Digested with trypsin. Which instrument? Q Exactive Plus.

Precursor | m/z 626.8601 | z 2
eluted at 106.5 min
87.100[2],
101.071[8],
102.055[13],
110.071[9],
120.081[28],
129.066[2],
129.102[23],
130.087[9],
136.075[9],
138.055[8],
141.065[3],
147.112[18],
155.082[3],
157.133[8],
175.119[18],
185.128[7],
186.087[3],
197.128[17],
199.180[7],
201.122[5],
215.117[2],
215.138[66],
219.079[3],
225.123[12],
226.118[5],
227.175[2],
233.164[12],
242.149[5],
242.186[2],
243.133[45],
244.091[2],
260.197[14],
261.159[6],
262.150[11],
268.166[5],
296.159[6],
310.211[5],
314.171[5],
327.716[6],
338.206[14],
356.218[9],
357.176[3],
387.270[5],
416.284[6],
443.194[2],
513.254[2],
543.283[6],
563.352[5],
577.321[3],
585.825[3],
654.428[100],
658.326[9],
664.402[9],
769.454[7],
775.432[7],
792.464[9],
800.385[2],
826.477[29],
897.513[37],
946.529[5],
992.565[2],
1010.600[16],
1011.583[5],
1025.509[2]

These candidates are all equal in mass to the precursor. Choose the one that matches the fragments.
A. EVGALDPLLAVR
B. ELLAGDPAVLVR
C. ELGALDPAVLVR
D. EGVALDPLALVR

ELLAGDPAVLVR, option B. Counting the matched b and y ions gives 2 for A, 10 for B, 7 for C and 3 for D.

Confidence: 90%
Fragment assignments: internal-AG-28 101.07, a1 102.06, internal-AG 129.07, internal-LA-28 157.13, y1 175.12, internal-LA 185.13, internal-LL-28 199.18, a2 215.14, b2-18 225.12, internal-LL 227.18, internal-LAG 242.15, b2 243.13, internal-AGD 244.09, internal-PAV 268.17, y6^2 327.72, b3-18 338.21, b3 356.22, internal-LAGD 357.18, y3 387.27, y6 654.43, y7 769.45, y8 826.48, y9 897.51, y10 1010.60